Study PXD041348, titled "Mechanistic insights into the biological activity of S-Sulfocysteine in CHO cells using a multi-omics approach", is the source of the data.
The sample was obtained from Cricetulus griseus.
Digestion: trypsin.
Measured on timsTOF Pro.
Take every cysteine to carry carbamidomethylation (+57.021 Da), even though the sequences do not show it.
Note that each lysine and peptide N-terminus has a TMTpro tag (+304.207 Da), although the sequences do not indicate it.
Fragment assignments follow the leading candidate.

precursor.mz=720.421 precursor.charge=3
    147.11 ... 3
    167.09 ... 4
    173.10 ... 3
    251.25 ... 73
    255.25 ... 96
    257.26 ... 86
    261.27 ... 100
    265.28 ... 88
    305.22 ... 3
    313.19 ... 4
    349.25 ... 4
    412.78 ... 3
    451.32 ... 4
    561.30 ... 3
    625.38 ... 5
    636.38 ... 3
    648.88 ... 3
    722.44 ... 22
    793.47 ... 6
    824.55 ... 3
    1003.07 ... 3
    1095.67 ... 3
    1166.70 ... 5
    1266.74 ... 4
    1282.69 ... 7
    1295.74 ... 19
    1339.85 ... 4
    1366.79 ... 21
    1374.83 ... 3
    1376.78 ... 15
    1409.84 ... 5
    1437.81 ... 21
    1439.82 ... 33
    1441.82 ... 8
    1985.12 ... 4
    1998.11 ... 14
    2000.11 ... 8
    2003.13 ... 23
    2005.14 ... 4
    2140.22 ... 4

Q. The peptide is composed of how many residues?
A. 13 residues long.

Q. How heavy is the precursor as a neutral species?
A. 2158.241 Da, found by subtracting 1.00728 from the m/z and multiplying the difference by 3.

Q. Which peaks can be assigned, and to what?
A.
| m/z | ion |
|---|---|
| 451.32 | y1 +K |
| 625.38 | y3 +SS |
| 722.44 | y4 +P |
| 793.47 | y5 +A |
| 824.55 | b2 +SK |
| 412.78 | b2^2+ |
| 1095.67 | b5 +PSS |
| 1166.70 | b6 +A |
| 1295.74 | b7 +E |
| 1366.79 | b8 +A |
| 1437.81 | b9 +A |

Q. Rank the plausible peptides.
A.
* SKPSSAEAAPSSK (very high, 99%)

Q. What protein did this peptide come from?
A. Brain abundant, membrane attached signal protein 1 (LOC113833947, A0A8C2LTY0), residues 170 to 182.